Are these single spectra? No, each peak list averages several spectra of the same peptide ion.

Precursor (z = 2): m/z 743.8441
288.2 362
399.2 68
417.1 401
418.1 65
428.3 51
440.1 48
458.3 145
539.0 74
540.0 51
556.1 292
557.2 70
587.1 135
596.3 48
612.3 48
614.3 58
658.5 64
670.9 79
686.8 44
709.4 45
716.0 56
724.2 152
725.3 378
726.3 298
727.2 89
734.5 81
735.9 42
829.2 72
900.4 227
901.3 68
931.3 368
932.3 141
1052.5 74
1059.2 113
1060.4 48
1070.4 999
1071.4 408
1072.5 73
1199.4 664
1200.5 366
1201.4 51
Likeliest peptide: ADQIQWSAGIEPGD (prob. 90%)
Modified residues: none
Molecular formula: C64H95N17O24
Theoretical neutral mass: 1485.6736 Da
From protein: Isocitrate lyase (aceA, P0A9G6)
Residues whose order the peaks leave open: A1-I4, W6-S7, G9-I10, P12-D14
Fragment ions: 1070.4 b10; 1199.4 b11; 1071.4 b10 isotope; 417.1 y4; 931.3 y9; 1200.5 b11 isotope; 556.1 b5; 900.4 b8; 724.2 b6-H2O; 932.3 y9 isotope; 587.1 y6; 1059.2 y10; 734.5 parent-H2O++; 539.0 b5-NH3; 1052.5 b10-H2O; 829.2 b7; 557.2 b5 isotope; 901.3 b8 isotope; 418.1 y4 isotope

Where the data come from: Sample source (organism): Escherichia coli. Fragmented using CID. MS2 resolution: low (0.5 m/z tolerance).